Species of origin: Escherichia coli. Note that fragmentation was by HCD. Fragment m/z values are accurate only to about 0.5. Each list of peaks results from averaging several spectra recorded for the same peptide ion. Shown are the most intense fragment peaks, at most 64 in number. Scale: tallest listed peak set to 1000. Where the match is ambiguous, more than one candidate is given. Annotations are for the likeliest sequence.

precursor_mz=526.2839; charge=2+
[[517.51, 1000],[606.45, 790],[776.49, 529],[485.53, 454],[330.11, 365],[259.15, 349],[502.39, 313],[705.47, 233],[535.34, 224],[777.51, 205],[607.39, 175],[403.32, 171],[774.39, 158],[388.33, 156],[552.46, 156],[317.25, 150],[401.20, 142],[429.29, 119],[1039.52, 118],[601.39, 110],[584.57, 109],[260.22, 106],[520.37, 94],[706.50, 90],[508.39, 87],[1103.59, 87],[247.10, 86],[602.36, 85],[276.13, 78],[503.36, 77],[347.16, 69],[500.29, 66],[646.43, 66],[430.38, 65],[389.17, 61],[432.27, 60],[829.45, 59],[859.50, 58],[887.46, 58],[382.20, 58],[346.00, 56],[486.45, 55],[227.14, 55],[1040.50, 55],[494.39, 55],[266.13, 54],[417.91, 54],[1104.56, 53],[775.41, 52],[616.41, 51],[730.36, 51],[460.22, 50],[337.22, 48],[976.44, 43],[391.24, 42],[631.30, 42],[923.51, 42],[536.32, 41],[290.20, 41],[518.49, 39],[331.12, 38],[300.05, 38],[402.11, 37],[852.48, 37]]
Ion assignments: 260.22 y2 +LK | 317.25 y3 +G | 388.33 y4 +A | 535.34 y5 +F | 606.45 y6 +A | 705.47 y7 +V | 776.49 y8 +A | 923.51 y9 +M(ox) | 276.13 b2 +QM(ox) | 347.16 b3 +A | 259.15 b2-NH3 | 330.11 b3-NH3 | 429.29 b4-NH3 | 500.29 b5-NH3 | 646.43 b6-H2O | 774.39 b8-H2O | 887.46 b9-H2O | 517.51 precursor-H2O^2 | 536.32 y5 13C | 607.39 y6 13C | 706.50 y7 13C | 777.51 y8 13C
Likeliest peptide: QM(ox)AVAFAGLK
ID confidence: 99%
Modified residues: oxidation on M2 | Share of listed intensity explained: 59% | Bonds covered: 8 of 9 | From protein: Pyridoxal phosphate homeostasis protein (yggS, P67080) | Location: 182-191